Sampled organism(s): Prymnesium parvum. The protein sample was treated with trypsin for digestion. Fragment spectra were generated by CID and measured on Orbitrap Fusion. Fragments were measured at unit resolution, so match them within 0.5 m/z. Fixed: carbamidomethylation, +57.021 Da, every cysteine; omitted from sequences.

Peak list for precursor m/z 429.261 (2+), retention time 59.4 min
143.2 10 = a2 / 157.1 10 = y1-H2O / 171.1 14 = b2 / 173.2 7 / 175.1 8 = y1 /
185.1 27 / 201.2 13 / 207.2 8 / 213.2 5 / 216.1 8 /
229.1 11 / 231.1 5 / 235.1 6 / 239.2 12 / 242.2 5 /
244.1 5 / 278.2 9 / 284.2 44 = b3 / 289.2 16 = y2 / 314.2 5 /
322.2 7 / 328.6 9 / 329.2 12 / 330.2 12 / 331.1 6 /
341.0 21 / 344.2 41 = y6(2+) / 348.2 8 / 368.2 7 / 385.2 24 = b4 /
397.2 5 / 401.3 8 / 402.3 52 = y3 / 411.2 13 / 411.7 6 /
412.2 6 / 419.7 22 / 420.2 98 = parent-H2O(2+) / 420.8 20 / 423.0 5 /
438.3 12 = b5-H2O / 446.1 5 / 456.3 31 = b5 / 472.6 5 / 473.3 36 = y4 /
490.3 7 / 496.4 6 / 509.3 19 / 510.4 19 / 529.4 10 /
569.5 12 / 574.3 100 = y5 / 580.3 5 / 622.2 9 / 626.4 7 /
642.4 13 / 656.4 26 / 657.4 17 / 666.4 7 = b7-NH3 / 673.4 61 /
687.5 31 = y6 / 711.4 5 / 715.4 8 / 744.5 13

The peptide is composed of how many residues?
8 residues.

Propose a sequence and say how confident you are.
GLITALNR (99%)

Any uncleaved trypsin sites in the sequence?
Missed cleavages: none.

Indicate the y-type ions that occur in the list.
y1, y2, y3, y4, y5 and y6.

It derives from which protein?
tyrosine--tRNA ligase (AB1Y20_013694, A0AB34IGG9), residues 375 to 382.

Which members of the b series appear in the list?
b2, b3, b4 and b5.